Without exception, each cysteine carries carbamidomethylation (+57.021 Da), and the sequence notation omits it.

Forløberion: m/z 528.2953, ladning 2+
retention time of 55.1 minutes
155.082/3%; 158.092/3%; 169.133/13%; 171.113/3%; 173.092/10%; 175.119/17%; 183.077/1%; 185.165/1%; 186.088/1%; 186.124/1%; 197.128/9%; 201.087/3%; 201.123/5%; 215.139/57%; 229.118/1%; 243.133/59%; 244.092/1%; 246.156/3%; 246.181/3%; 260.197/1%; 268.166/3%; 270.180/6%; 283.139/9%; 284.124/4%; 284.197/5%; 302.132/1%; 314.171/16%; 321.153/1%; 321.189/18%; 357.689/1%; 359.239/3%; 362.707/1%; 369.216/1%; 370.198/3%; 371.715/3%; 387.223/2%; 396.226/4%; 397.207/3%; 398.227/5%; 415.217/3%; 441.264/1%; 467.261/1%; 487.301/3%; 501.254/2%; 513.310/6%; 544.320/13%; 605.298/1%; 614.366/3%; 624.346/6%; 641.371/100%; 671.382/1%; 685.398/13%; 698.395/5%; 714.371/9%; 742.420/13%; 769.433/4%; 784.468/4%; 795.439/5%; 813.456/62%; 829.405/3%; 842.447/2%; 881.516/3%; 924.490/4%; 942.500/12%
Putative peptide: LEATPGQLAR [99%]
Mods: none
Precursor mass error: -1.0 ppm
Intensity explained: 77%
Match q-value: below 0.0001
From protein: ATP-dependent protease subunit HslV (hslV, Q5LLP2)
Location: 77-86
Precursor neutral mass: 1054.576 Da
Stretches of unproven order: none
Assignments: 155.082 = internal PG | 158.092 = y1-NH3+ | 175.119 = y1+ | 183.077 = internal EA-H2O | 186.088 = internal GQ | 201.087 = internal EA | 215.139 = a2+ | 243.133 = b2+ | 246.156 = y2+ | 283.139 = internal PGQ | 284.124 = internal EAT-H2O | 302.132 = internal EAT | 314.171 = b3+ | 321.189 = y6++ | 359.239 = y3+ | 362.707 = y7-H2O++ | 371.715 = y7++ | 387.223 = a4+ | 396.226 = internal PGQL | 397.207 = b4-H2O+ | 398.227 = y8-H2O++ | 415.217 = b4+ | 467.261 = internal PGQLA | 487.301 = y4+ | 544.320 = y5+ | 624.346 = y6-NH3+ | 641.371 = y6+ | 742.420 = y7+ | 795.439 = y8-H2O+ | 813.456 = y8+ | 924.490 = y9-H2O+ | 942.500 = y9+
Probably co-isolated: ATPVATPLQR, 2+, precursor 527.31. Ions: 173.092 = b2+ | 513.310 = y4+ | 685.398 = y6+ | 784.468 = y7+ | 881.516 = y8+

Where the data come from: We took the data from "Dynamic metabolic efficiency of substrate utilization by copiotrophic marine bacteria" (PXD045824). The study covers Alteromonas macleodii and Ruegeria pomeroyi DSS-3. Conditions of this sample: strain: DSS-3; material: cells; medium: acetate. Digestion protease: trypsin. Instrument = Orbitrap Fusion.